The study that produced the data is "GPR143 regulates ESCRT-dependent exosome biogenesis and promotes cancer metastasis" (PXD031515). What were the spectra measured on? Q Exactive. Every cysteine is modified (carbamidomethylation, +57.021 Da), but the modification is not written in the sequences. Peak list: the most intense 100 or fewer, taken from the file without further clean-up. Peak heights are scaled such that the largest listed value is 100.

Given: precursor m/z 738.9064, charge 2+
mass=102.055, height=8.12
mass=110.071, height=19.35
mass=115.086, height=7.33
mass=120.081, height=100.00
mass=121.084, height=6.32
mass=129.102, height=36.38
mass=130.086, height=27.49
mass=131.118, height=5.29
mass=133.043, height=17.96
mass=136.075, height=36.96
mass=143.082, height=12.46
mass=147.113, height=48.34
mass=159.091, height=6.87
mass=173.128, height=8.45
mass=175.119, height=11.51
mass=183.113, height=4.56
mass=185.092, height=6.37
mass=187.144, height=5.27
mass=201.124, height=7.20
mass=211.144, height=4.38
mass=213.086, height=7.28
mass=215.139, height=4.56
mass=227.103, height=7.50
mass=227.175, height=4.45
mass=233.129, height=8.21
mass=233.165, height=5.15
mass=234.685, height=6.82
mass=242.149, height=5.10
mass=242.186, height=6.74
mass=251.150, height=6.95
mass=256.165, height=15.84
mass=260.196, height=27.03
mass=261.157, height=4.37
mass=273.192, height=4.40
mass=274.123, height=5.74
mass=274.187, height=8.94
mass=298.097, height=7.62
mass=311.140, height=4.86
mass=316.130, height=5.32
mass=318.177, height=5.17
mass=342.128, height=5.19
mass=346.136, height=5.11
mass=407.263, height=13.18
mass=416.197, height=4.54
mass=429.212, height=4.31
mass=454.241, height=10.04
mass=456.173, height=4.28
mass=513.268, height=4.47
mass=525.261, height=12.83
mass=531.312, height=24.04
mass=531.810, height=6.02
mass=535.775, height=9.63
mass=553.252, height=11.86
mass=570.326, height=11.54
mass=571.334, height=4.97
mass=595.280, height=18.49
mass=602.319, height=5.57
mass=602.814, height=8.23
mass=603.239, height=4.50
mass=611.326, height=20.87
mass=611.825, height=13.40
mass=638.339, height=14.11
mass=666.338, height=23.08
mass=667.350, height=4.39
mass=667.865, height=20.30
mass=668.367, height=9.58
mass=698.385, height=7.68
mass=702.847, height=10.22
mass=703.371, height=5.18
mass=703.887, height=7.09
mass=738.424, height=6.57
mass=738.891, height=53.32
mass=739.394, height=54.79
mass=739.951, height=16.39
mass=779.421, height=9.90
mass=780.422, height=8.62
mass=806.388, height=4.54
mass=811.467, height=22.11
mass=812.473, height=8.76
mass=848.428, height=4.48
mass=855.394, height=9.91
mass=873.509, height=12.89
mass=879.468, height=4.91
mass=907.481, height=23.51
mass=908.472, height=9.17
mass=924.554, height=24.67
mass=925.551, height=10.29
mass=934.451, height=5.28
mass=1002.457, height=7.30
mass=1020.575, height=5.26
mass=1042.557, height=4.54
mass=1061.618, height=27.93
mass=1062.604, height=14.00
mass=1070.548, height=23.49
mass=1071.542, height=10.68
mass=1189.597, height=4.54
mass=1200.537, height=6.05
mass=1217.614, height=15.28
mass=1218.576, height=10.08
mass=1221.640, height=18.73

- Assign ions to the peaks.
  110.071: imm H
115.086: a2
120.081: imm F
121.084: imm F 13C
129.102: y1-H2O
130.086: y1-NH3
133.043: imm C(cam)
136.075: imm Y
143.082: b2
147.113: y1
227.175: int LL
233.165: int FL-CO
242.149: int LQ
242.186: y2-H2O
251.150: int HL
256.165: b3
260.196: y2
261.157: int FL
274.123: int LC
298.097: int CH
311.140: int YF
407.263: y3
416.197: b4
454.241: b8++
525.261: a5
531.312: y8++
531.810: y8++ 13C
535.775: b9++
553.252: b5
570.326: y4
571.334: y4 13C
602.814: y9-NH3++
611.326: y9++
611.825: y9++ 13C
638.339: a6
666.338: b6
667.350: b6 13C
667.865: y10++
668.367: y10++ 13C
698.385: y5
779.421: b7
780.422: b7 13C
811.467: y6
812.473: y6 13C
907.481: b8
908.472: b8 13C
924.554: y7
925.551: y7 13C
1042.557: a9
1061.618: y8
1070.548: b9
1071.542: b9 13C
1217.614: b10
1221.640: y9

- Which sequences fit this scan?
  1. AALCHLLQYFLK, probability 99%

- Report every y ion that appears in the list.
  y1, y2, y3, y4, y5, y6, y7, y8, y9 and y10.

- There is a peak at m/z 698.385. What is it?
  For m/z 698.385, the assignment is y5: the last 5 residues (QYFLK), charge 1+.

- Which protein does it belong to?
  Serine/threonine-protein kinase ATR (ATR, Q13535), residues 344 to 355.

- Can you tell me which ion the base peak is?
  Peak m/z 120.081 -> imm F: the immonium ion of phenylalanine.